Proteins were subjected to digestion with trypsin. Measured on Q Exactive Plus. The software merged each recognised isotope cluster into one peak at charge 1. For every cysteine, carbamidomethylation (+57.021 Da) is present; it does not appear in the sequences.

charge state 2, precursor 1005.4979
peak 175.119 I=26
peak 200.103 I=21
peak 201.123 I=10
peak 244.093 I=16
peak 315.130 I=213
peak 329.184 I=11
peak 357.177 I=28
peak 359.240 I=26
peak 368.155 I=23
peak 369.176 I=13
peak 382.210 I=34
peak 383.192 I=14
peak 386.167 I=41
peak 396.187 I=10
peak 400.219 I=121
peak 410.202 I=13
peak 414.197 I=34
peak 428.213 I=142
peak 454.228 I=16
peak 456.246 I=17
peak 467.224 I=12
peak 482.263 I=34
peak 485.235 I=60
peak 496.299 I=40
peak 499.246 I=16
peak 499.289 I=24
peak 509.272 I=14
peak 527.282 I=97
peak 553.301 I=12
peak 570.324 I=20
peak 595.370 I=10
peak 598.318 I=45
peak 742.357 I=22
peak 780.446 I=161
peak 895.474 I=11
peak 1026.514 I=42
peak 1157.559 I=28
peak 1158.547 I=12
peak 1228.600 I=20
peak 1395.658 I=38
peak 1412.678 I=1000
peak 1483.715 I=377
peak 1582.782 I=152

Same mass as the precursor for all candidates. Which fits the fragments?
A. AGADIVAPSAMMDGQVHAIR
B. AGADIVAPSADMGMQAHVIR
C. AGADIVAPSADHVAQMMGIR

Answer: A
How many b and y ions match? 18 for A, 13 for B and 12 for C.

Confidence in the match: 0.99
Explained peaks: 1412.678 (y13); 1483.715 (y14); 315.130 (b4); 780.446 (y7); 1582.782 (y15); 428.213 (b5); 400.219 (a5); 527.282 (b6); 598.318 (b7); 1026.514 (y9); 496.299 (y4); 1395.658 (y13-NH3); 357.177 (GADI internal); 1157.559 (y10); 359.240 (y3); 175.119 (y1); 499.289 (a6); 742.357 (y14(2+)); 200.103 (b3); 570.324 (a7); 1228.600 (y11); 244.093 (GAD internal); 509.272 (b6-H2O); 410.202 (b5-H2O); 895.474 (y8); 595.370 (y5)